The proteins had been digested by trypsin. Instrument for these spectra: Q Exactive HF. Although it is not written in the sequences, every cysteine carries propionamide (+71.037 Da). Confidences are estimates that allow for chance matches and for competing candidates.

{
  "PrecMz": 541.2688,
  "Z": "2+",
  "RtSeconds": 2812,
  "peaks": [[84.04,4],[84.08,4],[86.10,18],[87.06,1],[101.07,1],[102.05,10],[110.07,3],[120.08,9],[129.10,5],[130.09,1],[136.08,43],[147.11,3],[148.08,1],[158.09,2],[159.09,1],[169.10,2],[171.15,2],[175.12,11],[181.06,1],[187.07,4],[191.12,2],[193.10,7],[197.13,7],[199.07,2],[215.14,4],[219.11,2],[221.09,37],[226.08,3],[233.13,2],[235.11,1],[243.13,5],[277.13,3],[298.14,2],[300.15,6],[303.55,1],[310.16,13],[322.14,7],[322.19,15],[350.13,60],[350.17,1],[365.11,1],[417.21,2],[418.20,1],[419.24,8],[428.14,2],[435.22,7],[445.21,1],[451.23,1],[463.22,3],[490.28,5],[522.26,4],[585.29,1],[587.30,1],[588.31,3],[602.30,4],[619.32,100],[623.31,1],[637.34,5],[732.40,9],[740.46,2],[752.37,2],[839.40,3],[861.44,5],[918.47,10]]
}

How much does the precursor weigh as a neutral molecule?
Take the m/z, subtract 1.00728, multiply what remains by 2, and you get 1080.523 Da.

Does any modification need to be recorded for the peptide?
No, none.

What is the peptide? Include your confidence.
{"YGEIPAEFR": 0.99}

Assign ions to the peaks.
84.04 Imm-E-H2O; 86.10 Imm-L/I; 102.05 Imm-E; 120.08 Imm-F; 136.08 Imm-Y; 158.09 y1-NH3; 169.10 internal PA; 175.12 y1; 187.07 internal GE; 193.10 a2; 215.14 internal EI-CO; 221.09 b2; 243.13 internal EI; 298.14 internal PAE; 300.15 internal GEI; 310.16 y5++; 322.14 a3; 322.19 y2; 350.13 b3; 435.22 a4; 445.21 b4-H2O; 451.23 y3; 463.22 b4; 522.26 y4; 602.30 y5-NH3; 619.32 y5; 732.40 y6; 861.44 y7; 918.47 y8

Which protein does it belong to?
Elongation factor G, mitochondrial (GFM1, A0AAA9TGR1), residues 244 to 252.

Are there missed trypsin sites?
Missed cleavages: none.